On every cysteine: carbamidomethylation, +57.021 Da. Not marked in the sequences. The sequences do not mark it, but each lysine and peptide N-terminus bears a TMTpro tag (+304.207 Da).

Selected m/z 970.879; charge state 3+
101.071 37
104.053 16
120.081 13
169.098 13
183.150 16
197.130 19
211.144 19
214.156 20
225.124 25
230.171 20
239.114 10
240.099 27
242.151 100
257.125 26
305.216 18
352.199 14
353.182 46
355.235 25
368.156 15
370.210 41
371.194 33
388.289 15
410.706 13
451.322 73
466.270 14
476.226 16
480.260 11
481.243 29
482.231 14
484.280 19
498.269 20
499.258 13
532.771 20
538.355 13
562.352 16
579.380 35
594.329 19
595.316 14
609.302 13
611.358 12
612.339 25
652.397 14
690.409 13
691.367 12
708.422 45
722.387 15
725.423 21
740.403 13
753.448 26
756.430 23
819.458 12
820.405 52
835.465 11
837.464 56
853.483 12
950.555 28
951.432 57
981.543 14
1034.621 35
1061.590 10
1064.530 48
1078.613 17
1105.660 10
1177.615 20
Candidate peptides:
  EQEEMLLMSSPLIAPAITNSK - highly likely
Modifications: only the fixed ones
Protein match: G protein-activated inward rectifier potassium channel 1 (Kcnj3, P63250)
Residues: 360-380
Species: Mus musculus
Neutral mass: 2909.615 Da
Stretches of unproven order: E1-E3, M5-L6, M8-I13, P15-I17
Peak identities:
451.32  y1
538.36  y2
652.40  y3
753.45  y4
1034.62  y7
1105.66  y8
691.37  b3
820.41  b4
1064.53  b6
1177.62  b7
101.07  imm(Q)
104.05  imm(M)
305.22  cleaved tag

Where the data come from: Source organism: Mus musculus. Digestion of the proteins employed trypsin. Measurements were performed with Orbitrap Fusion Lumos as the instrument.